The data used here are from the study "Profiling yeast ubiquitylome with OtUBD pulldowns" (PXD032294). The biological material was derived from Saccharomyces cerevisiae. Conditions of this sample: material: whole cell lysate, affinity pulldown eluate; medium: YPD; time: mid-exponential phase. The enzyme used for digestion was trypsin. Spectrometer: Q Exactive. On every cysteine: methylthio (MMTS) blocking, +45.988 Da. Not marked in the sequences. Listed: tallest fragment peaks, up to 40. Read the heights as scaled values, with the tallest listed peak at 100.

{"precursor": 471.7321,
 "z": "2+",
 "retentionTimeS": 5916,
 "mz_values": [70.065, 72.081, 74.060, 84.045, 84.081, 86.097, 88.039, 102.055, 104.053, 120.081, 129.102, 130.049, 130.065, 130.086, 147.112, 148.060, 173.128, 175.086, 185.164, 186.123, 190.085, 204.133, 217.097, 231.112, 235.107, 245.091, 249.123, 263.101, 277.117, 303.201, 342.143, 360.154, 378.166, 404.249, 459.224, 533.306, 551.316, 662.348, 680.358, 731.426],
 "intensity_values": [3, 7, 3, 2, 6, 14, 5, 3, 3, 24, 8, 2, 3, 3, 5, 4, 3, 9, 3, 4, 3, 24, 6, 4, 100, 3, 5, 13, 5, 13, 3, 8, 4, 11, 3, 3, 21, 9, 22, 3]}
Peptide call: DFEFTVGK
Posterior probability: 99%
Chemical formula: C44H63N9O14
Protein match: Fatty acid elongase 1 (ELO1, P39540)
Protein's organism: Saccharomyces cerevisiae
Peaks accounted for: imm(V) at 72.081 | imm(T) at 74.060 | imm(E-18) at 84.045 | imm(K-17) at 84.081 | a1 at 88.039 | imm(E) at 102.055 | imm(F) at 120.081 | y1-18 at 129.102 | y1-17 at 130.086 | y1 at 147.112 | y2-18 at 186.123 | y2 at 204.133 | int FT-18 at 231.112 | a2 at 235.107 | b2-18 at 245.091 | int FT at 249.123 | b2 at 263.101 | int FE at 277.117 | y3 at 303.201 | int EFT-18 at 360.154 | int EFT at 378.166 | y4 at 404.249 | y5-18 at 533.306 | y5 at 551.316 | y6-18 at 662.348 | y6 at 680.358